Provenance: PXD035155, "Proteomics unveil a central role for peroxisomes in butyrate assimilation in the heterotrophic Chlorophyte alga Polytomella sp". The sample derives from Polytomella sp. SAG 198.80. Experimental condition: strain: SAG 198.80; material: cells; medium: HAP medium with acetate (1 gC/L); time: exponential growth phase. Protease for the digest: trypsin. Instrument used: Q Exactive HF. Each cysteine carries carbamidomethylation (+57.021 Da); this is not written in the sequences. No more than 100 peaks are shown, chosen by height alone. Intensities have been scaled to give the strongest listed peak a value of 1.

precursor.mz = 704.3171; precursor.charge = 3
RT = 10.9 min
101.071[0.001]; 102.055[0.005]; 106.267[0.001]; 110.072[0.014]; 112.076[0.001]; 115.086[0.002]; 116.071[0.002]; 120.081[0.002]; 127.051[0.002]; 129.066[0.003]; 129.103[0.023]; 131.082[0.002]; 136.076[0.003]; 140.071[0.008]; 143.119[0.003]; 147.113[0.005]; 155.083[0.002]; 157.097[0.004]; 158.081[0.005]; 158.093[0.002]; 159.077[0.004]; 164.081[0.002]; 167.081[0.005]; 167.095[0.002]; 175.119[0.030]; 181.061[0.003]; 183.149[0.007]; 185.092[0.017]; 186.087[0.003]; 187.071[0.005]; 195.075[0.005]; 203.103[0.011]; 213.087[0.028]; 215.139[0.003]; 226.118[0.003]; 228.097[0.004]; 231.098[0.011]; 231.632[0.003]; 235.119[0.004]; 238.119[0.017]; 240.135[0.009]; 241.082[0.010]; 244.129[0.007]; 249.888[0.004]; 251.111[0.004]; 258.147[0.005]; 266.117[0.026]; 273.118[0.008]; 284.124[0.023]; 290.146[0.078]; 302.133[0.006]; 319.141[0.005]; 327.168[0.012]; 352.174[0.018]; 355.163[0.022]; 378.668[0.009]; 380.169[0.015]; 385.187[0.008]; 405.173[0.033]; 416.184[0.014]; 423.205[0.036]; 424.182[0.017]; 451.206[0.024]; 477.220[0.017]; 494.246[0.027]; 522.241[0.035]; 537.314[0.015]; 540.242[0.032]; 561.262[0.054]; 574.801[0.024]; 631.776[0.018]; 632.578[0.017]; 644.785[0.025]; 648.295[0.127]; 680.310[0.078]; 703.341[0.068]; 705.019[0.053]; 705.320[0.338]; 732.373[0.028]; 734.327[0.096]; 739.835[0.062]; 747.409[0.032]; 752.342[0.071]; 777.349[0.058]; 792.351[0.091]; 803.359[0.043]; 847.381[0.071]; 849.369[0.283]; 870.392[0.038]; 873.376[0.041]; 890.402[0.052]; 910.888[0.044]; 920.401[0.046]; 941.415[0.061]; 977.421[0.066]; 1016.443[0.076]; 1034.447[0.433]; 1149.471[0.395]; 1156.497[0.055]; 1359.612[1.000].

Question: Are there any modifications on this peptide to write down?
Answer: Yes, the peptide has deamidation on N11.

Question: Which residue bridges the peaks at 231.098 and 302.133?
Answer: Measured gap 71.035 versus residue mass 71.037: a match to alanine (A).

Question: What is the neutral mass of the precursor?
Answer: By the relation M = (m/z − 1.00728) × 3, M is 2109.929 Da.

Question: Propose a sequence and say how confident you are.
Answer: ETAANAGHPIN[Deamidated]GGAGSGSGVDDR - almost certain

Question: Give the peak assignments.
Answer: 101.071 = int AG-28, 102.055 = a1, 110.072 = immonium H, 129.066 = int AG, 129.103 = int GV-28, 157.097 = int GV, 158.093 = y1-17, 175.119 = y1, 186.087 = int AN, 203.103 = a2, 213.087 = b2-18, 226.118 = int TAA-18, 231.098 = b2, 235.119 = int HP, 244.129 = int TAA, 273.118 = y2-17, 284.124 = b3-18, 290.146 = y2, 302.133 = b3, 355.163 = b4-18, 380.169 = int NAGH, 405.173 = y3, 416.184 = b9-18^2+, 540.242 = b6-18, 561.262 = y5, 631.776 = y14^2+, 648.295 = y6, 680.310 = y15^2+, 734.327 = b8-18, 739.835 = y16-18^2+, 777.349 = y17^2+, 792.351 = y8, 920.401 = y10, 977.421 = y11, 1016.443 = y12-18, 1034.447 = y12, 1149.471 = y13, 1359.612 = y15

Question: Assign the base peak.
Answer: Identity of m/z 1359.612: y15 - the last 15 residues (PINGGAGSGSGVDDR), charge 1+.

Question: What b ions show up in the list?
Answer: b2 and b3.

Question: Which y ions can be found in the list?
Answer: y1, y2, y3, y5, y6, y8, y10, y11, y12, y13, y14, y15 and y17.

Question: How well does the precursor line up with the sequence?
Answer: -0.8 ppm, based on a calculated m/z of 704.3177.